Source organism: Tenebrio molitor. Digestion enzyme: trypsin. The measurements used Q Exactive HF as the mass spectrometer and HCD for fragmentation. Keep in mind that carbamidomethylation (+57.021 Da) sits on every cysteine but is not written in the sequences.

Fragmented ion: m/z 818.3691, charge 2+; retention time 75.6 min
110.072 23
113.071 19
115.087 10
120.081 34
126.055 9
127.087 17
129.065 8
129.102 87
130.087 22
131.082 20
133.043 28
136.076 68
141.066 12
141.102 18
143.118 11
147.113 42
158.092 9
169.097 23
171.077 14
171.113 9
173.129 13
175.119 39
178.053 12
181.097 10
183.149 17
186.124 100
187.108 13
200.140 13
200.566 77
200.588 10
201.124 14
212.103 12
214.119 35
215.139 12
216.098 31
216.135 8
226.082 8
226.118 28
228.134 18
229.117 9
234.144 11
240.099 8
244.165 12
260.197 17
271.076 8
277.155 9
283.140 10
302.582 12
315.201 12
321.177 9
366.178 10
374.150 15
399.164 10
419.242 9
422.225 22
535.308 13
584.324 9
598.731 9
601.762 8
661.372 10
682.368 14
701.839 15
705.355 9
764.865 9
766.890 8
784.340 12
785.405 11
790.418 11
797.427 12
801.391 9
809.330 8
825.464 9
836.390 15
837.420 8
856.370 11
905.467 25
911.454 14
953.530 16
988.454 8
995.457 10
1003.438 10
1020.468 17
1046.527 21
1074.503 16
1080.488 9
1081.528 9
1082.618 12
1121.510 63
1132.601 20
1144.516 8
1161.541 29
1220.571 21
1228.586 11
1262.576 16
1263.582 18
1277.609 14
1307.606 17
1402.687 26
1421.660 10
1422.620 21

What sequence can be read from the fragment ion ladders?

From precursor m/z 818.3691 and charge 2+, the neutral mass comes to 1634.724 Da.

From the C-terminus, the y series, with water plus one proton (19.018) as its origin:
y1 147.113: +128.095 = K
y2 234.144: +87.031 = S
y3 321.177: +87.033 = S
y4 422.225: +101.048 = T
y5 535.308: +113.083 = L/I
y6 682.368: +147.060 = F
y8 911.454: +229.086 = perhaps D + N (order unknown)
y9 1074.503: +163.049 = Y
y10 1161.541: +87.038 = S
y11 1262.576: +101.035 = T
y12 1422.620: +160.044 = C(+57.02)
From the last y ion to the whole peptide (MH+): 213.11 = perhaps G + R, or N + V (order unknown)

b series, N-terminal end first, starting from the mass of a proton (1.007):
b2 214.119: +213.112 = perhaps G + R, or N + V (order unknown)
b3 374.150: +160.031 = C(+57.02)

The steps fix <213.112>CTSY<229.086>FLTSSK, where a mass stands for residues that they leave open. I and L are not distinguished.

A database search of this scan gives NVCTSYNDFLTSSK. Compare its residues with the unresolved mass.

213.112 Da is NV, whose residues add up to 213.111.
229.086 Da is ND, whose residues add up to 229.070.
Total: 1634.725 Da calculated, 1634.724 Da from the precursor.

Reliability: confident
Labelled peaks:
120.081  imm F
129.102  y1-H2O
130.087  y1-NH3
133.043  imm C(cam)
136.076  imm Y
147.113  y1
186.124  a2
214.119  b2
216.135  y2-H2O
234.144  y2
321.177  y3
374.150  b3
422.225  y4
535.308  y5
682.368  y6
911.454  y8
1074.503  y9
1144.516  y10-NH3
1161.541  y10
1262.576  y11
1263.582  y11 iso1
1422.620  y12